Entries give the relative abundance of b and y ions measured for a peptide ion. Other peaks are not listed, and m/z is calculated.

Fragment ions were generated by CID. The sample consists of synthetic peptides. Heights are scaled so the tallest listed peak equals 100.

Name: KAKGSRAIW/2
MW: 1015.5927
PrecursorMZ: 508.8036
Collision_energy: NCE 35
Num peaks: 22
200.139 16 b2
205.097 12 y1
273.163 1 y4 2+
314.698 1 b6 2+
318.181 3 y2
328.234 17 b3
345.190 1 y6 2+
350.217 3 b7 2+
385.256 4 b4
389.218 2 y3
406.759 100 b8 2+
409.238 57 y7 2+
444.756 49 y8 2+
472.288 5 b5
545.319 3 y4
628.389 4 b6
632.352 8 y5
689.373 93 y6
699.426 4 b7
812.510 14 b8
817.468 57 y7
888.505 67 y8

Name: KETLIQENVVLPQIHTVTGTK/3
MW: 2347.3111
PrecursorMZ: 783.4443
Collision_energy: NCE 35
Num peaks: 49
248.160 1 y2
253.153 1 y5 2+
258.145 3 b2
293.184 1 b5 2+
305.182 1 y3
357.213 1 b6 2+
359.193 4 b3
372.206 6 y7 2+
406.230 4 y4
421.735 2 b7 2+
472.277 5 b4
478.756 3 b8 2+
492.777 2 y9 2+
505.298 4 y5
528.290 18 b9 2+
541.304 47 y10 2+
577.824 6 b10 2+
585.361 17 b5
597.846 23 y11 2+
606.346 9 y6
634.366 5 b11 2+
647.380 6 y12 2+
713.419 8 b6
743.405 21 y7
746.922 9 b13 2+
803.464 3 b14 2+
818.457 4 y15 2+
842.462 4 b7
856.489 16 y8
871.994 5 b15 2+
882.486 11 y16 2+
922.517 8 b16 2+
956.505 6 b8
972.052 4 b17 2+
984.547 9 y9
995.570 7 y18 2+
1046.094 16 y19 2+
1055.573 22 b9
1081.600 100 y10
1101.610 10 b20 2+
1110.615 27 y20 2+
1154.642 23 b10
1194.684 24 y11
1267.726 37 b11
1293.753 8 y12
1392.821 3 y13
1492.837 1 b13
1605.921 1 b14
1635.906 1 y15

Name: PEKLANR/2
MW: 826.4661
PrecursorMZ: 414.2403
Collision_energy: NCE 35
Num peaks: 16
175.119 13 y1
227.103 36 b2
237.145 1 y4 2+
270.163 13 b5 2+
289.162 8 y2
301.193 25 y5 2+
327.184 3 b6 2+
355.198 20 b3
360.199 49 y3
365.714 11 y6 2+
468.282 26 b4
473.283 70 y4
539.319 5 b5
601.378 100 y5
653.362 6 b6
730.421 18 y6

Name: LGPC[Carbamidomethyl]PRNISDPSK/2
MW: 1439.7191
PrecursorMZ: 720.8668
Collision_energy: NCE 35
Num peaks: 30
234.145 3 y2
268.166 1 b3
323.674 1 y6 2+
331.198 36 y3
341.179 1 b6 2+
398.200 1 b7 2+
428.196 1 b4
446.225 2 y4
498.258 2 b9 2+
507.272 3 y9 2+
525.249 1 b5
533.257 2 y5
587.288 1 y10 2+
604.298 1 b11 2+
635.814 13 y11 2+
646.341 2 y6
647.814 2 b12 2+
664.325 5 y12 2+
681.350 3 b6
760.384 1 y7
795.393 2 b7
908.477 4 b8
916.485 1 y8
995.509 5 b9
1013.537 7 y9
1110.536 100 b10
1173.568 1 y10
1207.589 1 b11
1270.621 1 y11
1294.621 4 b12

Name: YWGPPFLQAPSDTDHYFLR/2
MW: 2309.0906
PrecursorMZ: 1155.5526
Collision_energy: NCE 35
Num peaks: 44
350.150 1 b2
407.171 1 b3
435.271 4 y3
504.224 1 b4
577.267 1 y9 2+
598.335 7 y4
601.277 2 b5
625.794 1 y10 2+
661.312 1 y11 2+
725.341 1 y12 2+
735.394 32 y5
748.345 5 b6
781.884 1 y13 2+
850.421 5 y6
855.418 1 y14 2+
856.889 1 b15 2+
861.429 17 b7
903.944 2 y15 2+
938.420 1 b16 2+
951.468 27 y7
952.471 94 y16 2+
980.981 97 y17 2+
989.488 16 b8
1011.955 2 b17 2+
1060.525 28 b9
1066.495 4 y8
1068.497 3 b18 2+
1074.021 11 y18 2+
1153.527 1 y9
1157.578 1 b10
1244.610 1 b11
1250.580 100 y10
1321.617 55 y11
1359.637 8 b12
1449.676 20 y12
1460.684 1 b13
1562.760 14 y13
1575.711 8 b14
1709.828 3 y14
1712.770 4 b15
1806.881 6 y15
1875.834 4 b16
1903.934 1 y16
1960.955 2 y17